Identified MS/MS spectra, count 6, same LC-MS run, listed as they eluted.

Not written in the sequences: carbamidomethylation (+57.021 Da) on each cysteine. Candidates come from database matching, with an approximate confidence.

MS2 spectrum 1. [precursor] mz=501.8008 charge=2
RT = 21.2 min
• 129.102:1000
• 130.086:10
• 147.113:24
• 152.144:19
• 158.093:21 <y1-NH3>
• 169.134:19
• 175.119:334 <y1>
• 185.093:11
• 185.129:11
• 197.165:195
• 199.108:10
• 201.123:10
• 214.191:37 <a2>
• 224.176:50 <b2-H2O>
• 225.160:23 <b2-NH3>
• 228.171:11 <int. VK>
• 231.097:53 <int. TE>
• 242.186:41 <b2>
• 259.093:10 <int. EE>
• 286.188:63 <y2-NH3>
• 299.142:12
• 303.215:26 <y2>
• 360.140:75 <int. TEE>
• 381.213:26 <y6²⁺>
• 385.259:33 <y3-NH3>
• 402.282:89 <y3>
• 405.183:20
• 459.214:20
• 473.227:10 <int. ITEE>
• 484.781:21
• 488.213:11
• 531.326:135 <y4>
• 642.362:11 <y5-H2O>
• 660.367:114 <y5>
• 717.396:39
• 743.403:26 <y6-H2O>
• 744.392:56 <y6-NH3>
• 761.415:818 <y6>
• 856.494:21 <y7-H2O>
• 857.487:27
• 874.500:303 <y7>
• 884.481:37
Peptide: KITEEVKR - 0.99
Backbone bonds with an ion: 7 of 7
From protein: Hydro-lyase, tartrate/fumarate family, alpha subunit (TDE_1520, Q73MI8)

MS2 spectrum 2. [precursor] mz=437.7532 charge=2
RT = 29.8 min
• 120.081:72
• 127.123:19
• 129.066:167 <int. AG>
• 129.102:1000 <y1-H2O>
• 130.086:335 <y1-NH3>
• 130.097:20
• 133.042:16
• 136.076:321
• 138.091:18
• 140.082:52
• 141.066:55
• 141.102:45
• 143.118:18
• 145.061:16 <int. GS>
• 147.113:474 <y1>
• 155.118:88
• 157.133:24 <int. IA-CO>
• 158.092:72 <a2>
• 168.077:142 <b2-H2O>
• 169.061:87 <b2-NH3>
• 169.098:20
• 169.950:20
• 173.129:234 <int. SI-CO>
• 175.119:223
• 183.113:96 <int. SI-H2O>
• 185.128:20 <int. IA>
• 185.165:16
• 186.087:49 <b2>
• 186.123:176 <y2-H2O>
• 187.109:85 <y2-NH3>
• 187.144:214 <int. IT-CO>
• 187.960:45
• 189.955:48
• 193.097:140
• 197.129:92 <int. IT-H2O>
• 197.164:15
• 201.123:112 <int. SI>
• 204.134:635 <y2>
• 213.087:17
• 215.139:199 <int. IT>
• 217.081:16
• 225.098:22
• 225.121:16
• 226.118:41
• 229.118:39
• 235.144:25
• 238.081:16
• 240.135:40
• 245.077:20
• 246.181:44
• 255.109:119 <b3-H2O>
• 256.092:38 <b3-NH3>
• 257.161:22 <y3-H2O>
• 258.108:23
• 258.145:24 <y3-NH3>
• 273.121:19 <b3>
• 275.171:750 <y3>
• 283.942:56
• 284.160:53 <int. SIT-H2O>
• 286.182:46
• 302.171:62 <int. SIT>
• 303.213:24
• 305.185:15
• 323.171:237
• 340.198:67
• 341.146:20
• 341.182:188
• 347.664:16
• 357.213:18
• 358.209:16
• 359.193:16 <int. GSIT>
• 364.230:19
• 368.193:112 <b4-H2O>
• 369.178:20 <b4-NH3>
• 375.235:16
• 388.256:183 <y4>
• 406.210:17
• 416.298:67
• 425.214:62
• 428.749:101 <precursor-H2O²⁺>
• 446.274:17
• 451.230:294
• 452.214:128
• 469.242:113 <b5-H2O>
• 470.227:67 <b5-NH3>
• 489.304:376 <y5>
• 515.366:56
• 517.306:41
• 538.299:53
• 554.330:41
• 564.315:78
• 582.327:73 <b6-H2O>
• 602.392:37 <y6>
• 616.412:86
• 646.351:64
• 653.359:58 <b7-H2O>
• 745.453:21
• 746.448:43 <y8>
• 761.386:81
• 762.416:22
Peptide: QGSITIAGK - 0.99
Backbone bonds with an ion: 8 of 8
From protein: Galactose/glucose-binding lipoprotein (mglB, Q73KK1)

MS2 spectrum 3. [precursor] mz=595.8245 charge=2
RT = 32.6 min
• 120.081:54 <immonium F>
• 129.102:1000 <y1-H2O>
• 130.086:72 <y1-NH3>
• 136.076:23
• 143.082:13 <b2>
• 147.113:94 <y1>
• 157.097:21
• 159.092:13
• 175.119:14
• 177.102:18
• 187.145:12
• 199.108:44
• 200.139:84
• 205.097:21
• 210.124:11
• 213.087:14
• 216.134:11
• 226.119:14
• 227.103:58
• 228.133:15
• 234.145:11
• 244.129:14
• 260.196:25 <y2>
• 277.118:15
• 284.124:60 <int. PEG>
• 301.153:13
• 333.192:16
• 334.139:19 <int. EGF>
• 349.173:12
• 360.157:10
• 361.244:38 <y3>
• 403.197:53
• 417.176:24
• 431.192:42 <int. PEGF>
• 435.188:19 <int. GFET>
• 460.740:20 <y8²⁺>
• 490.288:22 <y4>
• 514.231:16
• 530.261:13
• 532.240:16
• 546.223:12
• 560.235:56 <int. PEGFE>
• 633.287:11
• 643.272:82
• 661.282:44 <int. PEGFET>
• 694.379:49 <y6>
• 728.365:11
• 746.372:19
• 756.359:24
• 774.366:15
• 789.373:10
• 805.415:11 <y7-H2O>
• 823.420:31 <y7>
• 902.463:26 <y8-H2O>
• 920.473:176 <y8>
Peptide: AAKPEGFETIK - 0.99
Backbone bonds with an ion: 8 of 10
From protein: Pyruvate-ferredoxin oxidoreductase (TDE_2198, Q73KL9)

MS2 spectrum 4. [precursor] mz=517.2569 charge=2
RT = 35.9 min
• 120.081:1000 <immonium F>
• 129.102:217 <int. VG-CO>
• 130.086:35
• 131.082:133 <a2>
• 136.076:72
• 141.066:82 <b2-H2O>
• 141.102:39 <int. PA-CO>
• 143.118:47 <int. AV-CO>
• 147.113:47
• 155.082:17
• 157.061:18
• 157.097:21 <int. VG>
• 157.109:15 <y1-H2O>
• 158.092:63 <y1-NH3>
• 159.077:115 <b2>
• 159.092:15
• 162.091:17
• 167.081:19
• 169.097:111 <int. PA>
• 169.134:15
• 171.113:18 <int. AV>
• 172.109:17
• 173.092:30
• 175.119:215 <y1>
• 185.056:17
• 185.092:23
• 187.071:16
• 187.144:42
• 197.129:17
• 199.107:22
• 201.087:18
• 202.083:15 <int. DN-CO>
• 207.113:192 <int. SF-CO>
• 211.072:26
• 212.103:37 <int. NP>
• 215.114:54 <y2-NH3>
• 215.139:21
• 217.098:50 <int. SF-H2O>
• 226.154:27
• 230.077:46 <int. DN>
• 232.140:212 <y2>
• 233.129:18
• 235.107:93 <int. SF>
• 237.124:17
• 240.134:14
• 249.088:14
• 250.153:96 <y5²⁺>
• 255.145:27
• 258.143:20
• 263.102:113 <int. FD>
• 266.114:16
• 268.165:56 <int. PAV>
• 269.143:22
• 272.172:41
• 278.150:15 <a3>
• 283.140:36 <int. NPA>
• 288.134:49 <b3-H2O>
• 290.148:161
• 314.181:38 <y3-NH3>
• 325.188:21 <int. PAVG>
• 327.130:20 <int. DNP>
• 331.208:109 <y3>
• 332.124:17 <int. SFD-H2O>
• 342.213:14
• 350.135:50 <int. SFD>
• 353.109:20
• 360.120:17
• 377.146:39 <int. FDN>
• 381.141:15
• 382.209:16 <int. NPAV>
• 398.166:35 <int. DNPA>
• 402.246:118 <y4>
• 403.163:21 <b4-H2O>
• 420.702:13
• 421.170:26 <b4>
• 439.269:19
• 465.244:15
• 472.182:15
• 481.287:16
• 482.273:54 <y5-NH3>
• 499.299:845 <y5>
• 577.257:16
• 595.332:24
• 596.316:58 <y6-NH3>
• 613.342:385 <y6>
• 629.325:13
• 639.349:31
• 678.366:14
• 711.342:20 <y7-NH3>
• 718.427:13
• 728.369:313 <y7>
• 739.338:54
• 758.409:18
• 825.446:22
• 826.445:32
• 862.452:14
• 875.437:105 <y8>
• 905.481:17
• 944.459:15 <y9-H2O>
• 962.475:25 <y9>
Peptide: ASFDNPAVGR - 0.99
Backbone bonds with an ion: 9 of 9
From protein: Lipoprotein, putative (TDE_1072, Q73NT0)

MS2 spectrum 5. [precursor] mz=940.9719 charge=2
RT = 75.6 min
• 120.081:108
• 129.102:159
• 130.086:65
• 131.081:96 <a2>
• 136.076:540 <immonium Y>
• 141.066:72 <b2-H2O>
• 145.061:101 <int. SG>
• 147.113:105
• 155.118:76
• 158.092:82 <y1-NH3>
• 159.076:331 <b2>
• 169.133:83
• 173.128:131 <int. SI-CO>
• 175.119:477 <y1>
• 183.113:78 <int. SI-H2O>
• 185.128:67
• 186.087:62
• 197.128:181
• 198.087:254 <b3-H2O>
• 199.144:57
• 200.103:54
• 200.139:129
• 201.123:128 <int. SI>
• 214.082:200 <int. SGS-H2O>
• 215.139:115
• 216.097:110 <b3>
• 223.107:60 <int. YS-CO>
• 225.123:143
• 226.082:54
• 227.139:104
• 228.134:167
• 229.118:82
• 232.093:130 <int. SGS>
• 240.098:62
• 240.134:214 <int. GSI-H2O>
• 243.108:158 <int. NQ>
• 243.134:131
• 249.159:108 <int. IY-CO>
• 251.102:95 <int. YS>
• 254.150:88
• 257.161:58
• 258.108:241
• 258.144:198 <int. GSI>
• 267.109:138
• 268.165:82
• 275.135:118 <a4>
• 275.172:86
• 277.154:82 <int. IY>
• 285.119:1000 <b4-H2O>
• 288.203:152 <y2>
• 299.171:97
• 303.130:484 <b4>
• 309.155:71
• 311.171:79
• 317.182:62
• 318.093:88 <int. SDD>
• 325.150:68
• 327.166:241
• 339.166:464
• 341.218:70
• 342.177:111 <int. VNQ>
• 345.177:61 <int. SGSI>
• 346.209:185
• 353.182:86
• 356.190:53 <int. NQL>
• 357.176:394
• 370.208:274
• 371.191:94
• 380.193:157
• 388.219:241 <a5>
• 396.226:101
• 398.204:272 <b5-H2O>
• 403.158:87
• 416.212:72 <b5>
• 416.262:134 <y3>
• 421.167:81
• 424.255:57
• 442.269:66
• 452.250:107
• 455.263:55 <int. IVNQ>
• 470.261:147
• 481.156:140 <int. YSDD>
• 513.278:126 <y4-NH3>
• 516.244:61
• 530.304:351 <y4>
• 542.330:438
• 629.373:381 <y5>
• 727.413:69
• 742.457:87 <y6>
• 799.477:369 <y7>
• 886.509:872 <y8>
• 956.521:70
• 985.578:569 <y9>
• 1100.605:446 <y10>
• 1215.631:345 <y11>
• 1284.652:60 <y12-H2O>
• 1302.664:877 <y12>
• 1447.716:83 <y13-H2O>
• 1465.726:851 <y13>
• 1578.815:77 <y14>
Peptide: ASGSIYSDDVSGIVNQLR - 0.99
Backbone bonds with an ion: 16 of 17
From protein: Chemotaxis protein CheA (cheA, F7IW68)

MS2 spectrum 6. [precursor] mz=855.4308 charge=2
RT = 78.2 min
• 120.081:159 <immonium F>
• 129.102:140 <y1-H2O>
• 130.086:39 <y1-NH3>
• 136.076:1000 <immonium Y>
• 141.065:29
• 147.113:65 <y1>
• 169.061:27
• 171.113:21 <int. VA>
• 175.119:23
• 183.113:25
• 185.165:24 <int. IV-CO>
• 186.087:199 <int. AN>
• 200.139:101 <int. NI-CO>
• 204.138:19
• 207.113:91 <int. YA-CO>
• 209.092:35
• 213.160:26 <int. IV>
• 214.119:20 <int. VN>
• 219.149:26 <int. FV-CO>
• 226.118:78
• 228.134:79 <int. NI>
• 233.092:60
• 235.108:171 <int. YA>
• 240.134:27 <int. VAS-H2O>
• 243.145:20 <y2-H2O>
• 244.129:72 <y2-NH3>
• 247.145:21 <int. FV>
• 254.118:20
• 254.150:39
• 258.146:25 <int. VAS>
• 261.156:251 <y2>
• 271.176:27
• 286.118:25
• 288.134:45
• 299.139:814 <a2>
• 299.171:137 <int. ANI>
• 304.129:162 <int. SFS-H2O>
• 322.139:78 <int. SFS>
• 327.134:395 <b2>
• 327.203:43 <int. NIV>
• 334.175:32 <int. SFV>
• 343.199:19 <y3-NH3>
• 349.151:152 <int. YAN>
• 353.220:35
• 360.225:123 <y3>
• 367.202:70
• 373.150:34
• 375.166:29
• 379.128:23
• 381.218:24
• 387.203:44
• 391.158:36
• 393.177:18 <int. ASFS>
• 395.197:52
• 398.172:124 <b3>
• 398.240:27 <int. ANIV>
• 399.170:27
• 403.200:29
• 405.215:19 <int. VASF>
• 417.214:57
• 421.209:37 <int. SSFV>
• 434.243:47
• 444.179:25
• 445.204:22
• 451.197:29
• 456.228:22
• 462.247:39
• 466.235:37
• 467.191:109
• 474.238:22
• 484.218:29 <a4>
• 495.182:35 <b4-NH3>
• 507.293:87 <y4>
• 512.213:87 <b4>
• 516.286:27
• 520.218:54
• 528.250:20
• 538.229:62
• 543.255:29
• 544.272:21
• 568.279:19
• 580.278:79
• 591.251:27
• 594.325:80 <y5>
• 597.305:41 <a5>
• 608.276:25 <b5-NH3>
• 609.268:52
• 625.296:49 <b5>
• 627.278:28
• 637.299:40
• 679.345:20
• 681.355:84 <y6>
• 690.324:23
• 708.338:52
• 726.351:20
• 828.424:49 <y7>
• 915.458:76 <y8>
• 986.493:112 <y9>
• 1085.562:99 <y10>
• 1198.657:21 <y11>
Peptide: YYANIVASFSSFVNK - 0.99
Backbone bonds with an ion: 13 of 14
From protein: Metallo-beta-lactamase family protein (TDE_1078, Q73NS4)

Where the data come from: The sample analysed here came from Treponema denticola ATCC 35405. Label-free proteomics of Treponema denticola outer membrane vesicles and cellular fractions to localise outer membrane proteins and lipoproteins. Whole cell samples are compared with other fractions across replicates. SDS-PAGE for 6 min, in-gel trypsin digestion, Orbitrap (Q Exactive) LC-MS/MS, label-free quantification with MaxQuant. The sample: strain: ATCC 35405. The proteins had been digested by trypsin. Instrument | Q Exactive.